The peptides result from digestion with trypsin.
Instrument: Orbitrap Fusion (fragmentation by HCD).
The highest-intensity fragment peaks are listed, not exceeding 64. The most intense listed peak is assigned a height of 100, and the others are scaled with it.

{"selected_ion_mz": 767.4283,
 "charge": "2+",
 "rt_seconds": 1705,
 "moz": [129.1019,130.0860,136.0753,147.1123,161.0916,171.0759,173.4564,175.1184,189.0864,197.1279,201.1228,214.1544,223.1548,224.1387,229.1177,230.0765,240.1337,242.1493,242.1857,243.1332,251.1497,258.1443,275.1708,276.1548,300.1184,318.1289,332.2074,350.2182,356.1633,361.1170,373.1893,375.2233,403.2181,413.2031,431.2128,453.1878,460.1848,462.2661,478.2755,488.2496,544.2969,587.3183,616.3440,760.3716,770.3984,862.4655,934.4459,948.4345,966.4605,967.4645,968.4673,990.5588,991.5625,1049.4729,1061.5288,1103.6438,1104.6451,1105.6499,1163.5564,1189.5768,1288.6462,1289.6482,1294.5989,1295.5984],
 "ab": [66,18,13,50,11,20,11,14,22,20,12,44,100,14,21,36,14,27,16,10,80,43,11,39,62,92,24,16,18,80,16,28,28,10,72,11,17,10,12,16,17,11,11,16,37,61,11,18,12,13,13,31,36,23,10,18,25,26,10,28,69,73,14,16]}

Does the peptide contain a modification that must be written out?
The answer is no.

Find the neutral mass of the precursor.
1532.842 Da [(m/z − 1.00728) × 2].

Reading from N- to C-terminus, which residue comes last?
K, lysine.

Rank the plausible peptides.
TSEIIKPQYVVEK
P(correct): 0.99
Also possible: none close

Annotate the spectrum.
- 147.1123: y1
- 276.1548: y2
- 375.2233: y3
- 862.4655: y7
- 990.5588: y8
- 1103.6438: y9
- 189.0864: b2
- 318.1289: b3
- 431.2128: b4
- 544.2969: b5
- 129.1019: y1-H2O
- 130.0860: y1-NH3
- 258.1443: y2-H2O
- 171.0759: b2-H2O
- 300.1184: b3-H2O
- 413.2031: b4-H2O
- 161.0916: a2
- 403.2181: a4
- 488.2496: int(PQYV)
- 587.3183: int(PQYVV)
- 136.0753: immonium Y
- 991.5625: y8 isotope
- 1104.6451: y9 isotope
- 1105.6499: y9 2nd isotope

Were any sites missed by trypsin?
It has none.

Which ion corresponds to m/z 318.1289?
It is b3 at m/z 318.1289: the first 3 residues (TSE), charge 1+.

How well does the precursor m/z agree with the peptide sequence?
The calculated value is m/z 767.4298, and the resulting error is -1.9 ppm.

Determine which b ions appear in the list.
b2, b3, b4 and b5.